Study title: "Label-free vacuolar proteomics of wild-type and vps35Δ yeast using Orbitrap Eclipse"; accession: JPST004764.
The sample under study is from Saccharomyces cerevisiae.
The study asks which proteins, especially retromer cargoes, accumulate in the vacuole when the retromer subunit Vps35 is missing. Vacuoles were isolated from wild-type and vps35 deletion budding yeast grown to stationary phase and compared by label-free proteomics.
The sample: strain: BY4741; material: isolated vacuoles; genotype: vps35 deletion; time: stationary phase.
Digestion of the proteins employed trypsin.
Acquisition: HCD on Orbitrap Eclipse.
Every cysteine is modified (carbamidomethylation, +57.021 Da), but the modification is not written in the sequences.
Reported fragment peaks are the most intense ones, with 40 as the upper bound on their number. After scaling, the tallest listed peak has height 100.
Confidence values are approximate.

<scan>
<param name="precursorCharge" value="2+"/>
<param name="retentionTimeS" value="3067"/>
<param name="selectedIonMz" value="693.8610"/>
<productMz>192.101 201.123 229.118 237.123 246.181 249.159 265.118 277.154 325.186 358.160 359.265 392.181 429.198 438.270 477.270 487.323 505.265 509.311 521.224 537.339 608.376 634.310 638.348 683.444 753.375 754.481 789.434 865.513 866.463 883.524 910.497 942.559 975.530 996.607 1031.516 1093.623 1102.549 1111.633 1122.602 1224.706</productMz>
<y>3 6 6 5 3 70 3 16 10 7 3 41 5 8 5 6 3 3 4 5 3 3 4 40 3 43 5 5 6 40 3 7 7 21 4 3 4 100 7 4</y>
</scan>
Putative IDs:
  YTFSVDTAELIK	highly likely, 90%
PTMs: none | Elemental formula: C64H99N13O21 | Precursor error: -0.3 ppm | Share of listed intensity explained: 5% | Cleavages seen: 3 of 11 | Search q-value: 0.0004 | Measured neutral mass: 1385.707 Da
Fragment ions: 237.123 is a2, 265.118 is b2, 789.434 is y7, 975.530 is y9, 1122.602 is y10